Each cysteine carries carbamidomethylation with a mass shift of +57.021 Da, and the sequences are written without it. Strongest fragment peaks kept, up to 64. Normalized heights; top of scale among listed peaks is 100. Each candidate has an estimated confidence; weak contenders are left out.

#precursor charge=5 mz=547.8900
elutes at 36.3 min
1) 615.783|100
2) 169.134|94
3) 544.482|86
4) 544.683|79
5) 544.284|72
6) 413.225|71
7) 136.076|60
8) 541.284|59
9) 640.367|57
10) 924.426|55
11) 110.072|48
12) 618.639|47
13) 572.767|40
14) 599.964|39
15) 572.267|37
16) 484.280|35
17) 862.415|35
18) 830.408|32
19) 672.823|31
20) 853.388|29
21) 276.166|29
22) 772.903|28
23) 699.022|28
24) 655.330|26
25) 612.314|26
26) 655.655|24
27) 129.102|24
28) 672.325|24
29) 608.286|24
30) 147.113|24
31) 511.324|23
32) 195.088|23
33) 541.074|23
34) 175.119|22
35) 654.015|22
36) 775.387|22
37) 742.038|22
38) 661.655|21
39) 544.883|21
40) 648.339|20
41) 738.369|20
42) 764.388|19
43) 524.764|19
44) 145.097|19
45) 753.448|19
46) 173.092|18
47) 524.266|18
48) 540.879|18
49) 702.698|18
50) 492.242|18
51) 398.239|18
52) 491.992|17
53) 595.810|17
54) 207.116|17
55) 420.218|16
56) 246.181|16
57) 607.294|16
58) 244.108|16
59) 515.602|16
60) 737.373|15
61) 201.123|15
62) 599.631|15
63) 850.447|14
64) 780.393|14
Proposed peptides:
1. (ac)-KGTAIELQGHNDRVQALSYAQHTR (confidence 90%)
PTMs: acetylation on the N-terminus
Molecular formula: C116H187N39O38
Precursor error: +8.6 ppm
From protein: WD repeat and FYVE domain-containing protein 2 (WDFY2, Q96P53)
Protein's organism: Homo sapiens
Observed mass: 2734.414 Da
Fragment assignments:
1) 615.783|100 unknown
2) 169.134|94 unknown
3) 544.482|86 p-17(5+)
4) 544.683|79 p-17(5+)+i
5) 544.284|72 p-18(5+)
6) 413.225|71 y3
7) 136.076|60 Y immonium
8) 541.284|59 y4
9) 640.367|57 unknown
10) 924.426|55 unknown
11) 110.072|48 H immonium
12) 618.639|47 unknown
13) 572.767|40 unknown
14) 599.964|39 unknown
15) 572.267|37 unknown
16) 484.280|35 unknown
17) 862.415|35 y7
18) 830.408|32 unknown
19) 672.823|31 unknown
20) 853.388|29 unknown
21) 276.166|29 y2
22) 772.903|28 y13(2+)
23) 699.022|28 unknown
24) 655.330|26 unknown
25) 612.314|26 y5
26) 655.655|24 unknown
27) 129.102|24 unknown
28) 672.325|24 unknown
29) 608.286|24 unknown
30) 147.113|24 unknown
31) 511.324|23 unknown
32) 195.088|23 unknown
33) 541.074|23 unknown
34) 175.119|22 y1
35) 654.015|22 unknown
36) 775.387|22 y6
37) 742.038|22 unknown
38) 661.655|21 unknown
39) 544.883|21 p-17(5+)+2i
40) 648.339|20 unknown
41) 738.369|20 unknown
42) 764.388|19 y13-17(2+)
43) 524.764|19 unknown
44) 145.097|19 unknown
45) 753.448|19 unknown
46) 173.092|18 unknown
47) 524.266|18 unknown
48) 540.879|18 unknown
49) 702.698|18 unknown
50) 492.242|18 unknown
51) 398.239|18 unknown
52) 491.992|17 unknown
53) 595.810|17 unknown
54) 207.116|17 y3(2+)
55) 420.218|16 unknown
56) 246.181|16 unknown
57) 607.294|16 unknown
58) 244.108|16 unknown
59) 515.602|16 y13(3+)
60) 737.373|15 unknown
61) 201.123|15 unknown
62) 599.631|15 unknown
63) 850.447|14 unknown
64) 780.393|14 unknown

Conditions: The sample analysed here came from Homo sapiens. Digest: trypsin. Peptide fragmentation: HCD.